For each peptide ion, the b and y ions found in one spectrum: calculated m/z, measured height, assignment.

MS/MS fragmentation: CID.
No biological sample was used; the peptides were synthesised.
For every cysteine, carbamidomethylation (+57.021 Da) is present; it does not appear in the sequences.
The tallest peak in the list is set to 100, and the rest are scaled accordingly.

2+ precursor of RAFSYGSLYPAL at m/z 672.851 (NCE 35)
203.139 = 1 y2
300.192 = 44 y3
385.185 = 1 b7++
462.246 = 2 b4
463.255 = 14 y4
523.259 = 9 b9++
571.785 = 19 b10++
576.339 = 2 y5
607.304 = 96 b11++
625.309 = 4 b5
663.371 = 19 y6
682.331 = 1 b6
720.393 = 2 y7
769.363 = 2 b7
882.447 = 20 b8
883.456 = 10 y8
970.488 = 2 y9
1045.510 = 100 b9
1117.556 = 2 y10
1142.563 = 2 b10
1213.600 = 3 b11

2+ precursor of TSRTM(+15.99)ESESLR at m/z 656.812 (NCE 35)
288.203 = 9 y2
345.188 = 17 b3
375.235 = 93 y3
405.177 = 1 b7++
446.236 = 7 b4
469.698 = 1 b8++
484.721 = 9 y8++
504.278 = 16 y4
513.214 = 7 b9++
562.772 = 7 y9++
569.756 = 10 b10++
591.310 = 100 y5
593.271 = 22 b5
606.288 = 19 y10++
720.352 = 17 y6
722.314 = 42 b6
809.346 = 9 b7
867.388 = 5 y7
938.388 = 68 b8
968.435 = 33 y8
1025.420 = 10 b9
1138.505 = 40 b10

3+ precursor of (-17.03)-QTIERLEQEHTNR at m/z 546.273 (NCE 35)
175.119 = 10 y1
195.608 = 3 y3++
213.087 = 6 b2
264.138 = 33 y4++
289.162 = 13 y2
306.161 = 2 b5++
326.171 = 7 b3
328.659 = 5 y5++
362.703 = 3 b6++
390.210 = 84 y3
392.688 = 10 y6++
427.224 = 10 b7++
455.214 = 6 b4
457.210 = 11 y7++
491.254 = 7 b8++
513.752 = 23 y8++
527.268 = 100 y4
555.775 = 2 b9++
591.802 = 40 y9++
611.315 = 33 b5
624.304 = 39 b10++
656.311 = 76 y5
674.828 = 13 b11++
724.399 = 30 b6
731.850 = 12 b12++
763.390 = 2 y12++
784.370 = 17 y6
853.441 = 66 b7
913.412 = 2 y7
981.500 = 23 b8
1110.543 = 33 b9

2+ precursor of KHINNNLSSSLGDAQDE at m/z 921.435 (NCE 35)
266.161 = 1 b2
379.245 = 6 b3
391.146 = 7 y3
462.183 = 10 y4
493.288 = 3 b4
577.210 = 3 y5
604.823 = 2 b11++
607.331 = 4 b5
633.333 = 2 b12++
634.231 = 21 y6
690.847 = 11 b13++
721.374 = 8 b6
726.365 = 16 b14++
747.316 = 19 y7
790.395 = 64 b15++
834.458 = 62 b7
847.908 = 100 b16++
857.387 = 5 y16++
1008.522 = 43 b9
1095.554 = 15 b10
1121.496 = 5 y11
1208.638 = 49 b11
1235.539 = 3 y12
1265.660 = 11 b12
1349.582 = 3 y13
1380.687 = 24 b13
1451.724 = 16 b14
1463.625 = 8 y14
1576.708 = 3 y15

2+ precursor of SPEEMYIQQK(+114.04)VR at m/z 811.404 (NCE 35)
274.187 = 11 y2
314.135 = 7 b3
443.177 = 17 b4
516.325 = 38 y3
524.799 = 3 y7++
574.218 = 25 b5
590.319 = 5 y8++
644.384 = 50 y4
654.840 = 4 y9++
719.361 = 29 y10++
737.281 = 36 b6
767.888 = 12 y11++
772.442 = 100 y5
850.365 = 33 b7
885.526 = 70 y6
978.424 = 18 b8
1048.590 = 64 y7
1106.482 = 11 b9
1179.630 = 31 y8
1308.673 = 13 y9
1348.620 = 12 b10
1437.715 = 4 y10
1447.689 = 24 b11

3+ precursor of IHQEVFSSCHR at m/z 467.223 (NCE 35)
175.119 = 7 y1
190.108 = 1 b3++
236.608 = 3 y3++
251.150 = 57 b2
280.124 = 12 y4++
304.164 = 4 b5++
312.178 = 12 y2
323.640 = 29 y5++
377.698 = 4 b6++
379.209 = 9 b3
397.174 = 32 y6++
421.214 = 7 b7++
446.708 = 9 y7++
472.209 = 12 y3
508.251 = 18 b4
511.230 = 13 y8++
559.241 = 38 y4
575.259 = 100 y9++
607.320 = 50 b5
613.275 = 4 b10++
643.788 = 29 y10++
646.273 = 62 y5
754.388 = 15 b6
793.341 = 19 y6
841.420 = 3 b7
892.409 = 4 y7

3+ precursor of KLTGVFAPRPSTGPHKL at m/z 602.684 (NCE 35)
242.186 = 6 b2
326.692 = 3 y6++
343.234 = 5 b3
359.218 = 2 b7++
400.255 = 2 b4
407.745 = 3 b8++
485.795 = 1 b9++
494.309 = 2 y4
496.785 = 8 y9++
499.324 = 14 b5
534.322 = 2 b10++
545.312 = 84 y10++
551.330 = 1 y5
577.838 = 2 b11++
580.830 = 22 y11++
628.362 = 2 b12++
646.392 = 8 b6
652.378 = 2 y6
654.365 = 26 y12++
656.872 = 2 b13++
703.899 = 7 y13++
705.399 = 2 b14++
717.429 = 28 b7
732.410 = 28 y14++
739.410 = 2 y7
773.928 = 12 b15++
782.933 = 100 y15++
814.482 = 4 b8
836.462 = 2 y8
839.475 = 61 y16++
992.564 = 13 y9
1089.616 = 23 y10
1160.653 = 2 y11

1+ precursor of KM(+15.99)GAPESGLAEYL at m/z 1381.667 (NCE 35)
630.292 = 10 b6
665.350 = 3 y6
717.324 = 6 b7
752.383 = 4 y7
774.345 = 3 b8
887.429 = 14 b9
958.466 = 18 b10
978.478 = 100 y9
1049.515 = 8 y10
1087.509 = 51 b11
1106.536 = 20 y11
1250.572 = 69 b12
1253.572 = 21 y12

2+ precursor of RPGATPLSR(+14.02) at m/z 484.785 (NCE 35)
189.135 = 31 y1
242.137 = 1 b5++
243.655 = 3 y4++
254.161 = 12 b2
276.167 = 4 y2
290.664 = 3 b6++
311.183 = 2 b3
347.206 = 3 b7++
358.208 = 1 y7++
382.220 = 6 b4
389.251 = 2 y3
390.722 = 9 b8++
406.735 = 32 y8++
486.303 = 1 y4
580.320 = 2 b6
587.351 = 5 y5
658.388 = 4 y6
693.404 = 28 b7
715.410 = 25 y7
780.436 = 44 b8
812.462 = 100 y8

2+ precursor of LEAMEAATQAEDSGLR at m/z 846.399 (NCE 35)
243.134 = 1 b2
288.203 = 3 y2
314.171 = 9 b3
345.224 = 8 y3
432.257 = 19 y4
445.212 = 4 b4
547.283 = 37 y5
574.254 = 12 b5
624.297 = 2 y12++
645.291 = 26 b6
676.326 = 44 y6
689.817 = 6 y13++
716.328 = 44 b7
725.336 = 16 y14++
747.363 = 94 y7
789.857 = 2 y15++
817.376 = 20 b8
875.422 = 54 y8
945.435 = 40 b9
976.469 = 100 y9
1016.472 = 25 b10
1047.506 = 71 y10
1118.544 = 61 y11
1145.514 = 26 b11
1247.586 = 30 y12
1260.541 = 16 b12
1347.573 = 10 b13
1378.627 = 7 y13
1404.595 = 3 b14
1449.664 = 6 y14
1517.679 = 14 b15

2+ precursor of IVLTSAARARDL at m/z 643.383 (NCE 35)
213.160 = 2 b2
474.267 = 2 y4
480.765 = 2 y9++
520.322 = 11 b10++
537.307 = 3 y10++
577.836 = 48 b11++
586.841 = 100 y11++
812.499 = 3 b8

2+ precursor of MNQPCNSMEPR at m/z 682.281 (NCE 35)
246.091 = 4 b2
272.172 = 20 y2
374.149 = 17 b3
401.214 = 9 y3
495.710 = 3 y8++
532.255 = 4 y4
559.740 = 14 y9++
616.761 = 4 y10++
619.287 = 8 y5
631.233 = 1 b5
733.330 = 3 y6
745.276 = 2 b6
832.308 = 1 b7
893.360 = 2 y7
963.348 = 4 b8
990.413 = 100 y8
1092.391 = 15 b9
1118.472 = 4 y9

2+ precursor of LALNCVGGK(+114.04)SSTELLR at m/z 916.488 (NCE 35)
288.203 = 3 y2
401.287 = 8 y3
412.255 = 2 b4
524.293 = 2 y8++
530.330 = 8 y4
572.286 = 4 b5
581.315 = 2 y10++
631.377 = 10 y5
671.354 = 5 b6
710.864 = 11 y12++
718.409 = 19 y6
728.376 = 2 b7
767.886 = 33 y13++
785.397 = 2 b8
805.441 = 52 y7
824.428 = 38 y14++
859.946 = 43 y15++
1027.535 = 17 b9
1047.579 = 12 y8
1104.601 = 26 y9
1114.567 = 6 b10
1161.622 = 100 y10
1201.599 = 3 b11
1260.691 = 27 y11
1302.647 = 3 b12
1420.721 = 14 y12
1431.690 = 5 b13
1534.764 = 4 y13
1544.774 = 4 b14
1657.858 = 9 b15